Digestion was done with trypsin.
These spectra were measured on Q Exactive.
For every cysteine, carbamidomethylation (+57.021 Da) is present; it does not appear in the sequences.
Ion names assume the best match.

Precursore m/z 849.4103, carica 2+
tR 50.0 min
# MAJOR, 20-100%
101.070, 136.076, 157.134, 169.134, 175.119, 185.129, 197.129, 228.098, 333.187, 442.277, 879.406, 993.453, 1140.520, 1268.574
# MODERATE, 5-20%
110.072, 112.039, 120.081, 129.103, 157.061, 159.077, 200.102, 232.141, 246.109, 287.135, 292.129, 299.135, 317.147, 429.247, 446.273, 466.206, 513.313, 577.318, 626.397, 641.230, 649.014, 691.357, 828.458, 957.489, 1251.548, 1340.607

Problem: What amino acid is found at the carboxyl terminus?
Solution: Arginine, R.

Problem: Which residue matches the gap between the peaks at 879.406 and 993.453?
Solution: Gap 114.047: asparagine (N), residue mass 114.043.

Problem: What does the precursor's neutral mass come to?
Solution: By the relation M = (m/z − 1.00728) × 2, M is 1696.806 Da.

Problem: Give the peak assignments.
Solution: 175.119: y1; 232.141: y2; 333.187: y3; 446.273: y4; 577.318: y5; 691.357: y6; 879.406: y8; 993.453: y9; 1140.520: y10; 1268.574: y11; 185.129: b2; 429.247: y4-NH3; 1251.548: y11-NH3; 157.134: a2; 159.077: AS internal; 200.102: AQ internal; 228.098: ASS-H2O internal; 246.109: ASS internal; 287.135: SAQ internal; 317.147: ASSA internal; 101.070: imm. Q; 120.081: imm. F

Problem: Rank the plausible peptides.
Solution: IASSAQFNGMNMLTGR (very strong, 99%)